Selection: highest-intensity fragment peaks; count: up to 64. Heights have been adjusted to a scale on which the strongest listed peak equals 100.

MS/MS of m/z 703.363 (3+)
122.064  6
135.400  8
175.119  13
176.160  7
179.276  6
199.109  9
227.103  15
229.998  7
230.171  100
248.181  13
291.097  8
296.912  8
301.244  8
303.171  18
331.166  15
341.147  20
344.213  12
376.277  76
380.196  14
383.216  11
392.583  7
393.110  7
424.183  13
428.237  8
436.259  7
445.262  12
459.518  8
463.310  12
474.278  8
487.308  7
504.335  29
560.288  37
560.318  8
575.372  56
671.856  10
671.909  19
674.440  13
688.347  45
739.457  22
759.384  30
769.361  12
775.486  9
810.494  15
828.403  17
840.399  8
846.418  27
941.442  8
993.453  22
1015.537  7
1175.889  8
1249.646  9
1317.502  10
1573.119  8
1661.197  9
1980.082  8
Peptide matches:
- (tmt)-NTDQASM(ox)PENTVAQK(tmt) (99%)
PTMs: a TMT 6/10/11-plex tag on the N-terminus, oxidation on M7 and a TMT 6/10/11-plex tag on K15
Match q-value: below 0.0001
Protein: Myosin-10 (Myh10, Q61879)
Residues: 366-380
Organism: Mus musculus
Order taken from the database: P8-N10
Matched peaks:
- internal-PE-CO, 199.109
- internal-PE, 227.103
- cleaved tag, 230.171
- internal-PEN, 341.147
- b1, 344.213
- y1, 376.277
- b2-NH3, 428.237
- y6-H2O 2+, 436.259
- b2, 445.262
- y2-NH3, 487.308
- y2, 504.335
- b3, 560.288
- y3, 575.372
- y4, 674.440
- b4, 688.347
- b5, 759.384
- y5, 775.486
- b6-H2O, 828.403
- b6, 846.418
- b7, 993.453

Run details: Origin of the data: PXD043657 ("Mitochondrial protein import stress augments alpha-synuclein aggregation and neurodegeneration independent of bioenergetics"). Sample organism: Mus musculus. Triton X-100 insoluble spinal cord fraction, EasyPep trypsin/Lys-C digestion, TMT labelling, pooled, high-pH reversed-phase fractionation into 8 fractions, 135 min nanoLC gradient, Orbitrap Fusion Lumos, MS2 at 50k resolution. Recorded for this sample: material: spinal cord, Triton X-100 insoluble fraction; extract: 0.5% Triton X-100 insoluble fraction. The proteins were cleaved with trypsin. The peptides were measured on Orbitrap Fusion Lumos.